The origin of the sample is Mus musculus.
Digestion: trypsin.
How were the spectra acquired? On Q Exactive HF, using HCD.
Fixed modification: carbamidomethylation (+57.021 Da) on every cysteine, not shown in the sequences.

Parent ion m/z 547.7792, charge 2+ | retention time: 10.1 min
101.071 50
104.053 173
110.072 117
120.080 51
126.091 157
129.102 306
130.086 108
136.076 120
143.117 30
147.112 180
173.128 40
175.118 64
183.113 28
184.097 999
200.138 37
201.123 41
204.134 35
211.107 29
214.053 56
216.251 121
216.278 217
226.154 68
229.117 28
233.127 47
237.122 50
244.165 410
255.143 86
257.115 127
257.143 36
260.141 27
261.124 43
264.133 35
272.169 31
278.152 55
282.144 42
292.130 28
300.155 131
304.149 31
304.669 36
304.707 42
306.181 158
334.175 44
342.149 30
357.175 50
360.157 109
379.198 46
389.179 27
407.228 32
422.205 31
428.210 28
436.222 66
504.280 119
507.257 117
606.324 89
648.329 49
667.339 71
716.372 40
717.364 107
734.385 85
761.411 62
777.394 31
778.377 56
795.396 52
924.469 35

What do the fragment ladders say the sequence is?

The neutral mass calculated from the precursor m/z 547.7792 and charge 2+ is 1093.544 Da.

y ions read from the C-terminal end; the starting point is water plus a proton (19.018):
y1 147.112: +128.094 = K
y2 244.165: +97.053 = P
y3 407.228: +163.063 = Y
y4 504.280: +97.052 = P
y5 667.339: +163.059 = Y
y6 795.396: +128.057 = Q
MH+ - last y ion: 299.16 = a gap that could be L/I + W

For the b series, read from the N-terminus and start from a proton (1.007):
b2 300.155: +299.148 = a gap that could be L/I + W
b3 428.210: +128.055 = Q

These steps get as far as <gap 299.148>QYPYPK, leaving the gaps open.

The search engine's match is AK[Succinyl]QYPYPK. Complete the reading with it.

299.148: AK[Succinyl], 299.148 by calculation
Calculated mass 1093.544 Da; observed 1093.544 Da.

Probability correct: 99%
Fragment ions:
* 101.071 = Q immonium
* 129.102 = y1-18
* 130.086 = y1-17
* 136.076 = Y immonium
* 147.112 = y1
* 226.154 = y2-18
* 244.165 = y2
* 282.144 = b2-18
* 300.155 = b2
* 334.175 = y5(2+)
* 389.179 = int(QYP)
* 407.228 = y3
* 428.210 = b3
* 504.280 = y4
* 667.339 = y5
* 778.377 = y6-17
* 795.396 = y6